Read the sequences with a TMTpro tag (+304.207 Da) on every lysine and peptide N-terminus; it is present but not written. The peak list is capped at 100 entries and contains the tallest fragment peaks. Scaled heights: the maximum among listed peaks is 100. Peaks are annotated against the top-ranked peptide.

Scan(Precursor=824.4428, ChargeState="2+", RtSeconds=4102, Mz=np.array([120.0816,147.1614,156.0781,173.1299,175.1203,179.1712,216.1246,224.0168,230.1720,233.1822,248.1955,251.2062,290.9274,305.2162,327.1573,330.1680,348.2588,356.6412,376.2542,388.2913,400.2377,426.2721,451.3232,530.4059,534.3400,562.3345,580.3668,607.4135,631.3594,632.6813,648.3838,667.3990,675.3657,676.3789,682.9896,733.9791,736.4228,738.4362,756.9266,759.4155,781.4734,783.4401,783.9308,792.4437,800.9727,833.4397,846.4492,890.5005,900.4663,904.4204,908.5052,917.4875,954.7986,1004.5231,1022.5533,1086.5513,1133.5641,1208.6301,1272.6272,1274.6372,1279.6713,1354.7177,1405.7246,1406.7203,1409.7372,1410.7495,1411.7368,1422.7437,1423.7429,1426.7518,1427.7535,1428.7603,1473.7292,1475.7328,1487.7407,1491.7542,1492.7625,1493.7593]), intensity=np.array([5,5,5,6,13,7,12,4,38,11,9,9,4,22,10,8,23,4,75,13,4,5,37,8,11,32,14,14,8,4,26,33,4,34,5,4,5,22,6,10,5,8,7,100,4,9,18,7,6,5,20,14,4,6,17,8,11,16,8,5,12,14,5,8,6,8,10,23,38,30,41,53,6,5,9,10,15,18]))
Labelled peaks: intact tag = 305.2162, a1 = 348.2588, b1 = 376.2542, y1 = 451.3232, a2 = 534.3400, b2 = 562.3345, y2 = 580.3668, a3 = 648.3838, y3 = 667.3990, b3 = 676.3789, y4 = 738.4362, b4-CH4SO = 759.4155, p-CH4SO²⁺ = 792.4437, b5-CH4SO = 846.4492, y6-CH4SO = 908.5052, b6-CH4SO = 917.4875, b7-CH4SO = 1004.5231, y7-CH4SO = 1022.5533, y7 = 1086.5513, b8-CH4SO = 1133.5641, y8-CH4SO = 1208.6301, y8 = 1272.6272
Assignment: AWNM[Oxidation]SASEK
Certainty: secure, 99%
Mods: oxidation on M4
Molecular formula: C59[13C]14H116N14[15N]4O22S
Mass error: +7.7 ppm
Share of listed intensity explained: 48%
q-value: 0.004
From protein: Threonine synthase-like 1 (Thnsl1, Q8BH55)
Observed mass: 1646.871 Da
Residues whose order the peaks leave open: M4-S5

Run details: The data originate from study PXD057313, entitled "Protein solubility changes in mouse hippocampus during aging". Sample from Mus musculus. Conditions of this sample: run type: fraction series; material: hippocampus; fraction: 9. The protease here was trypsin. Instrument: Orbitrap Exploris 480; fragmentation: HCD.